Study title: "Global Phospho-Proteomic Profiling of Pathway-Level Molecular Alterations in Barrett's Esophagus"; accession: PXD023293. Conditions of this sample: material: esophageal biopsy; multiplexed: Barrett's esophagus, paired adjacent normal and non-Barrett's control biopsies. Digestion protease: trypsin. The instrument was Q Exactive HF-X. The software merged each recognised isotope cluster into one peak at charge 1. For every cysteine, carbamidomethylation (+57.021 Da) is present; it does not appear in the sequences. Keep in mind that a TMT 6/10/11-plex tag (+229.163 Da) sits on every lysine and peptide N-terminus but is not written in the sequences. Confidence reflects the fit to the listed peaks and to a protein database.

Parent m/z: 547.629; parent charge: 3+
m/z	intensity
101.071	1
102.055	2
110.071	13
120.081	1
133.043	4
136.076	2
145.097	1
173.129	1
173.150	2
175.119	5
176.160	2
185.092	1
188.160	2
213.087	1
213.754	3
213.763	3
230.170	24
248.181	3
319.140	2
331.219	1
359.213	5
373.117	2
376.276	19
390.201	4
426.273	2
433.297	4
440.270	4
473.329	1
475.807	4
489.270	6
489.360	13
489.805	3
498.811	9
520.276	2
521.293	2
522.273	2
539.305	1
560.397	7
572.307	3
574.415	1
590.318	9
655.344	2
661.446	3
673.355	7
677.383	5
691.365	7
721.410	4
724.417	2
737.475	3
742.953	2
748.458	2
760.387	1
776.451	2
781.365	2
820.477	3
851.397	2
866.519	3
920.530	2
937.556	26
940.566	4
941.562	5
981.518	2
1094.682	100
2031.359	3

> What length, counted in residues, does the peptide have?
Residues: 10.

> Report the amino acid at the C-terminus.
Lysine (K)

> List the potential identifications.
CVTTCETALK
ID confidence: near certain

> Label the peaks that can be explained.
y1: 376.28
y2: 489.36
y3: 560.40
y4: 661.45
b1: 390.20
b2: 489.27
b3: 590.32
b4: 691.37
b5: 851.40
b3-H2O: 572.31
b4-H2O: 673.36
Imm-E: 102.06
Imm-C(cam): 133.04
whole tag: 230.17

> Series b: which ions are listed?
b1, b2, b3, b4 and b5.

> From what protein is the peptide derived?
Bifunctional polynucleotide phosphatase/kinase (PNKP, Q96T60), residues 405 to 414.

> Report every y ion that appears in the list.
y1, y2, y3 and y4.

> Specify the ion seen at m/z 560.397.
m/z 560.397 is labelled y3, which refers to the last 3 residues (ALK), charge 1+.